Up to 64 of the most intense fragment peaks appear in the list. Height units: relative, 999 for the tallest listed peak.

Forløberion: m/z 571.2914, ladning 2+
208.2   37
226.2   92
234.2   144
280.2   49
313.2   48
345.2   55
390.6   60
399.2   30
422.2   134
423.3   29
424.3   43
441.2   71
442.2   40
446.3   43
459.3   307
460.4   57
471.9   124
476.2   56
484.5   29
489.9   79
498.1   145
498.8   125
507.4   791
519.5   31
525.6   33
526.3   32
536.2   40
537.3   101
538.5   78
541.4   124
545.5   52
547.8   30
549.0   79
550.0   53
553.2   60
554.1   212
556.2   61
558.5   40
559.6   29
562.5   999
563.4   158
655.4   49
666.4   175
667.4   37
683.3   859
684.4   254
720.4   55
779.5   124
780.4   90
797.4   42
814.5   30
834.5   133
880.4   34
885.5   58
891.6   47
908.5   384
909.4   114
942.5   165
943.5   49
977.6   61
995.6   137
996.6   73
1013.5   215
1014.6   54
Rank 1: [Carbamidomethyl]-HLNFNPQSK, likely, 70% / none of these, long shot, 30%
Measured neutral mass: 1140.568 Da
Peak assignments: 234.2 = y(2), 459.3 = y(4), 720.4 = y(6), 834.5 = y(7), 422.2 = b(3), 683.3 = b(5), 780.4 = b(6), 908.5 = b(7), 995.6 = b(8), 345.2 = y(3)-NH3, 441.2 = y(4)-H2O, 556.2 = y(5)-NH3, 977.6 = b(8)-H2O, 280.2 = a(2), 880.4 = a(7), 562.5 = parent-H2O^2, 423.3 = b(3) M+1, 460.4 = y(4) M+1, 684.4 = b(5) M+1, 909.4 = b(7) M+1, 996.6 = b(8) M+1

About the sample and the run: Sample: Staphylococcus aureus subsp. aureus str. Newman. Conditions of this sample: strain: Newman; material: cells; medium: chemically defined medium without methionine; treatment: methionine addition after methionine deprivation; dose: 10 mM methionine; time: 60 min after methionine addition; method: Orbitrap Elite, label-free. Proteolytic enzyme: trypsin. Peptides were fragmented with CID. The fragment scans are low resolution (about ±0.5 m/z).